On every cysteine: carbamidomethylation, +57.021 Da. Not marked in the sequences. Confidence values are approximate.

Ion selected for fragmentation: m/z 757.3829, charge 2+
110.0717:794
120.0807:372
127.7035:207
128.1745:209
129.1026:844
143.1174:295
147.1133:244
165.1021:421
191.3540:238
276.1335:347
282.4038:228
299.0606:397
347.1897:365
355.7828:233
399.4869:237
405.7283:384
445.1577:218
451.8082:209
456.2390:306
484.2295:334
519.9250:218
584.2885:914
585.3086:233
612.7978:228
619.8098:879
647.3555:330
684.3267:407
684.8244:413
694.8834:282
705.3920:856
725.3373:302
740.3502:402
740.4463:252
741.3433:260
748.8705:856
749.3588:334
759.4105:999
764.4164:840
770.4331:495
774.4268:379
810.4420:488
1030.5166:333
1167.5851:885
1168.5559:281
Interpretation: FQAHQQQGNKAEK
Chance of being right: 98%
Chemical formula: C64H100N22O21; Calculated monoisotopic mass: 1512.7433 Da; Mass error: +5.2 ppm; Explained intensity: 46%; Source protein: Guanine nucleotide-exchange factor SEC12 (PREB, Q9HCU5); Protein's organism: Homo sapiens; Observed mass: 1512.751 Da; Residues the ladder does not order: F1-Q2, A3-H4, Q7-K10
Ion assignments: {"110.0717": "imm. H", "120.0807": "imm. F", "129.1026": "y1-H2O+", "147.1133": "y1+", "276.1335": "b2+", "347.1897": "y3+", "456.2390": "a4+", "484.2295": "b4+", "584.2885": "b10++", "619.8098": "b11++", "684.3267": "b12++", "684.8244": "b12++ 13C", "740.3502": "b6+", "748.8705": "p-NH3++", "1030.5166": "y9+", "1167.5851": "b10+"}

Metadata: Material from Homo sapiens was analysed. Sample conditions: extract: whole proteome; method: triplex SILAC (light/medium/heavy), basic reversed-phase fractionation, Q Exactive; silac mix: light DMSO, medium lenalidomide 1 uM, heavy lenalidomide 10 uM; fraction: 10. Digestion of the proteins employed trypsin. Ion dissociation was performed by HCD.